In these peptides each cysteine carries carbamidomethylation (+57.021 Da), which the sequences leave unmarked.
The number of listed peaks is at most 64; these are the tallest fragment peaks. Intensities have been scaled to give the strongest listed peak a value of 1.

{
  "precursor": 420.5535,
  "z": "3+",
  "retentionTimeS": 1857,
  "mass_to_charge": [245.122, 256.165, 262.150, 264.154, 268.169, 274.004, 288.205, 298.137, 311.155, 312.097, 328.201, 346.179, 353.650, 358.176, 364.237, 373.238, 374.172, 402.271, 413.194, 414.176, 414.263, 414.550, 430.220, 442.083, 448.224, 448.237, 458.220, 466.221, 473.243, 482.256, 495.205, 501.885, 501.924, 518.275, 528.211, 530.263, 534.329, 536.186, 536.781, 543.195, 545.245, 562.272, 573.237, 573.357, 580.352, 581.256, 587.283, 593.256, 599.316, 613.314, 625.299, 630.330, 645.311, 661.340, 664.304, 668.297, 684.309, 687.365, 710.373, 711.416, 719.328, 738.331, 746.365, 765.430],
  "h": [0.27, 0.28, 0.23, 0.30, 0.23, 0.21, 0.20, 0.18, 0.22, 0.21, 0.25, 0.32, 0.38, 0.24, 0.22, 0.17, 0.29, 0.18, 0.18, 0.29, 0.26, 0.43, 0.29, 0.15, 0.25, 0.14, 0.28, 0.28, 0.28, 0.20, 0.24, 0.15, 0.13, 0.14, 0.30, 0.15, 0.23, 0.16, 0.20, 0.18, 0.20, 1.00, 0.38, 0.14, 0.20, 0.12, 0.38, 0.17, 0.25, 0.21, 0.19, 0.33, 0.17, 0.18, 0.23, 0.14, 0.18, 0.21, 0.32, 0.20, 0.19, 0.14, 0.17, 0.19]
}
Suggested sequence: PKPFEVNWSR
Match probability: 90%
Modifications: none
Mass error: -5.7 ppm
Cleavages seen: 4 of 9
From protein: Epoxide hydrolase (CCNA_03188, A0A0H3CE67)
Order taken from the database: P1-E5, S9-R10
Labelled peaks: y2 262.150 | y3 448.224 | y4 562.272 | y5 661.340 | b5 599.316 | y2-NH3 245.122 | y3-H2O 430.220 | y4-NH3 545.245 | prec-H2O³⁺ 414.550 | prec²⁺ 630.330 | int(PFE) 374.172 | int(PFEVN) 587.283

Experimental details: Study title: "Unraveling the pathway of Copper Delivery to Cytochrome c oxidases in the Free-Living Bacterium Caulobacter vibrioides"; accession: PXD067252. Biological source: Caulobacter vibrioides NA1000. Washed cell pellets lysed by pressure disruption with 0.01% SDS; FASP with DTT/iodoacetamide and overnight trypsin digestion; nanoElute C18 25 cm nano-LC coupled to timsTOF Pro, DDA-PASEF, Mascot search. Sample details: strain: NA1000; material: whole cells. Digestion: trypsin. The measurements were made on timsTOF Pro.